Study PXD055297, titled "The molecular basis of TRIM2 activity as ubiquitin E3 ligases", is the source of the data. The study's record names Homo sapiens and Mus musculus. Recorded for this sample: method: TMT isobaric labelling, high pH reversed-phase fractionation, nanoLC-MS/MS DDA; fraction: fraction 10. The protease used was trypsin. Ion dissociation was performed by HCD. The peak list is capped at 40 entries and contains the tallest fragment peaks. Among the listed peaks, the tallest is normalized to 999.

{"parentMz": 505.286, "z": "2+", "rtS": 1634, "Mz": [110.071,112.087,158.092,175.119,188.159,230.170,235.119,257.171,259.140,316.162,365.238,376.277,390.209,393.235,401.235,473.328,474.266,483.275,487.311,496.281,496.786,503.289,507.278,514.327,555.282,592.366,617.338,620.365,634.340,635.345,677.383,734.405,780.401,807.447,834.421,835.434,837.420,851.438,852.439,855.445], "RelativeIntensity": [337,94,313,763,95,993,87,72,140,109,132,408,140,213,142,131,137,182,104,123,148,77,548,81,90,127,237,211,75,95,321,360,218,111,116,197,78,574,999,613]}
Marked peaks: 230.17 (whole tag) | 175.12 (y(1)) | 507.28 (b(2)) | 734.41 (b(5)) | 677.38 (b(4)) | 158.09 (y(1)-17) | 617.34 (y(6)) | 393.24 (b(1)) | 620.37 (b(3)) | 496.79 (precursor-18^2 isotope) | 259.14 (y(2)-17) | 390.21 (y(4)) | 365.24 (a(1)) | 592.37 (a(3)) | 496.28 (precursor-18^2) | 316.16 (y(3)-17) | 112.09 (R-17 immonium) | 503.29 (y(5))
Candidate peptides:
  [+229.1629]-YNLGGTR | confident
Modifications: a TMT 6/10/11-plex tag on the N-terminus | Calculated monoisotopic mass: 1008.5555 Da | Intensity explained: 51% | Bond coverage: 6 of 6 | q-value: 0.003 | Residues the ladder does not order: none